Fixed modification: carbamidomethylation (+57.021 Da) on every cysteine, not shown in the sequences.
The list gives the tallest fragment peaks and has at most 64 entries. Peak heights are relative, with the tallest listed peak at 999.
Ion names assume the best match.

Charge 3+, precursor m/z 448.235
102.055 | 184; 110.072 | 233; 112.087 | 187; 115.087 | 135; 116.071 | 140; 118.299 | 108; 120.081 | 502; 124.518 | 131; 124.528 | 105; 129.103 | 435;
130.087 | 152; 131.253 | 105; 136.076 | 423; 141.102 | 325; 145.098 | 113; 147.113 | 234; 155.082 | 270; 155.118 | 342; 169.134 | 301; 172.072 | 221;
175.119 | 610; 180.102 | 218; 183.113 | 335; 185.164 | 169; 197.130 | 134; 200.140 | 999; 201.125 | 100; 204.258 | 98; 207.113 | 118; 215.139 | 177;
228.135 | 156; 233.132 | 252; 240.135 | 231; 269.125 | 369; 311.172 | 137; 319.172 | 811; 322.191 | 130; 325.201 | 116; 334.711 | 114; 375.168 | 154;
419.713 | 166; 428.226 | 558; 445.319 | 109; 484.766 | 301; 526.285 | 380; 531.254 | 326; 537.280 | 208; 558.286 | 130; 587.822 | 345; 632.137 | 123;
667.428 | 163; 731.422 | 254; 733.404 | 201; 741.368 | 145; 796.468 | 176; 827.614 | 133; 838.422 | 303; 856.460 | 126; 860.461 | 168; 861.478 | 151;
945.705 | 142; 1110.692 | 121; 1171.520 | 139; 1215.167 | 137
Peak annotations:
- 175.119: y1 +R
- 319.172: y3 +GS
- 531.254: y5 +PD
- 428.226: y8++ +PAR
- 484.766: y9++ +I
- 558.286: y10++ +M(ox)
- 228.135: b2 +NL
- 375.168: b3 +M(ox)
- 741.368: y7-NH3
- 838.422: y8-NH3
- 419.713: y8-NH3++
- 526.285: y10-CH4SO++
- 311.172: b3-CH4SO
- 200.140: a2
- 325.201: int PAR
- 537.280: int PARPD
- 112.087: immonium R-NH3
Peptide: NLM(ox)IPARPDGSR (confidence 99%)
Modifications: oxidation on M3 | Calculated mass: 1341.6823 Da | Share of listed intensity explained: 38% | Backbone bonds with an ion: 6 of 11 | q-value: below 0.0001 | From protein: Aconitate hydratase (acnA_2, A0ABR4RDX1) | Taxon: Bordetella bronchiseptica | Precursor neutral mass: 1341.683 Da | Stretches of unproven order: N1-L2, P5-R7, P8-D9, G10-S11

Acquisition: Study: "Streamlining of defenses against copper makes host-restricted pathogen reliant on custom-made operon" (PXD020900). Sample organism: Bordetella bronchiseptica. Sample conditions: material: cells; medium: Stainer-Scholte medium. Peptides were produced with trypsin as the protease. The measurements were made on Q Exactive.